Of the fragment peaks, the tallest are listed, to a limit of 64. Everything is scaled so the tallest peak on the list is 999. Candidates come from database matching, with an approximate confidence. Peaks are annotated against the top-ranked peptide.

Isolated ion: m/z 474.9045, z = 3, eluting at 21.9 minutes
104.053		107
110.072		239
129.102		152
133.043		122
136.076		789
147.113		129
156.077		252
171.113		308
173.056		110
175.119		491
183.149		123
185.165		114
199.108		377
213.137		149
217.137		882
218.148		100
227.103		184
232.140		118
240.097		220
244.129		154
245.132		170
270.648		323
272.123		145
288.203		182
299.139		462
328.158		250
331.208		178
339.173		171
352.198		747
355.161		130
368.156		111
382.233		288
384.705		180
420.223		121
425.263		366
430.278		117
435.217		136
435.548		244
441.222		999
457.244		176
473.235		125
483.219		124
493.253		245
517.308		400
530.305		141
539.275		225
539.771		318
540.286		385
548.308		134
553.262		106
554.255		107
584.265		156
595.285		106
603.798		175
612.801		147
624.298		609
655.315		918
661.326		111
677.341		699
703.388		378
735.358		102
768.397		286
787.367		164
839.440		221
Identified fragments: 175.119 = y(1); 288.203 = y(2); 425.263 = y(3); 213.137 = y(3)++; 540.286 = y(4); 270.648 = y(4)++; 328.158 = y(5)++; 384.705 = y(6)++; 839.440 = y(7); 420.223 = y(7)++; 612.801 = y(10)++; 661.326 = y(11)++; 441.222 = y(11)+++; 199.108 = b(2); 584.265 = b(5); 655.315 = b(6); 768.397 = b(7); 539.275 = y(9)-H2O++; 539.771 = y(9)-NH3++; 603.798 = y(10)-H2O++; 171.113 = a(2); 355.161 = internal-PEQ; 483.219 = internal-PEQQ; 554.255 = internal-PEQQA; 110.072 = Imm-H
Candidates, best first:
#1 TPEQQALDDHLR - 0.99
Formula: C59H95N19O22 | Error: +1.2 ppm | Cleavages seen: 9 of 11 | Organism: Psylliodes chrysocephalus | Precursor neutral mass: 1421.692 Da | Order taken from the database: E3-Q5

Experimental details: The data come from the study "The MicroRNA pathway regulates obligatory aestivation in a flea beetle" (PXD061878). Organism: Psylliodes chrysocephalus. Conditions of this sample: material: whole body, adult females (pool of 4). Protease: trypsin. MS instrument: Q Exactive | fragmentation: HCD.